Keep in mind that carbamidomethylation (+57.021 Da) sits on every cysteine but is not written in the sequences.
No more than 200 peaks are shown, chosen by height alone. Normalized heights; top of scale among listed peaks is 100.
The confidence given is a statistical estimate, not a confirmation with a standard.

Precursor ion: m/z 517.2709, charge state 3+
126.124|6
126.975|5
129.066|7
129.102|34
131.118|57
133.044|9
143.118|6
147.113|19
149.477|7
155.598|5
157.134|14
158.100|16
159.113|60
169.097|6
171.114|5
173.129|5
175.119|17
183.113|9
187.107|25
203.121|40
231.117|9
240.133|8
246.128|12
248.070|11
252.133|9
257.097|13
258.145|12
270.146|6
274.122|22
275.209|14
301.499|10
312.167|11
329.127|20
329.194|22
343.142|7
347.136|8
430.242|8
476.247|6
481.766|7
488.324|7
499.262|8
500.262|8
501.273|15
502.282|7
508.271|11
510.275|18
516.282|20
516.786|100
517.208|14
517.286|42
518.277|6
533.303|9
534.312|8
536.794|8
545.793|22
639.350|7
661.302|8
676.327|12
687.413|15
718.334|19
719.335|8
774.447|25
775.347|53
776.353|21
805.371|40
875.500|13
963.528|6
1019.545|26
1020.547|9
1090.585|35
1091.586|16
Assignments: 147.113: y1+ +K, 275.209: y2+ +K, 488.324: y4+ +NV, 687.413: y6+ +AQ, 774.447: y7+ +S, 875.500: y8+ +T, 481.766: y9++ +S, 1019.545: y10+ +G, 510.275: y10++, 1090.585: y11+ +A, 545.793: y11++, 274.122: b2+ +LC, 129.102: y1-H2O+, 501.273: y10-H2O++, 536.794: y11-H2O++, 343.142: b3-H2O+, 246.128: a2+, 240.133: int. SVA-H2O, 258.145: int. SVA, 329.127: int. CSV-H2O, 347.136: int. CSV, 133.044: imm C(cam), 1020.547: y10+ isotope, 1091.586: y11+ isotope
Assignment: LCSVAGSTSAQNVKK (confidence 99%)
Modifications: only the fixed ones
Formula: C63H112N20O23S
Calculated monoisotopic mass: 1548.7930 Da
Precursor error: -1.4 ppm
Cleavages seen: 10 of 14
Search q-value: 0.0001
Order taken from the database: L1-C2, S3-V4, A10-Q11, N12-V13

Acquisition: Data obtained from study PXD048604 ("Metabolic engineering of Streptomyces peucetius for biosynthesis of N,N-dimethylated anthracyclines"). organism=Streptomyces peucetius subsp. caesius. Proteins were digested with trypsin. Peptides were fragmented with HCD and the spectra were recorded on Q Exactive HF.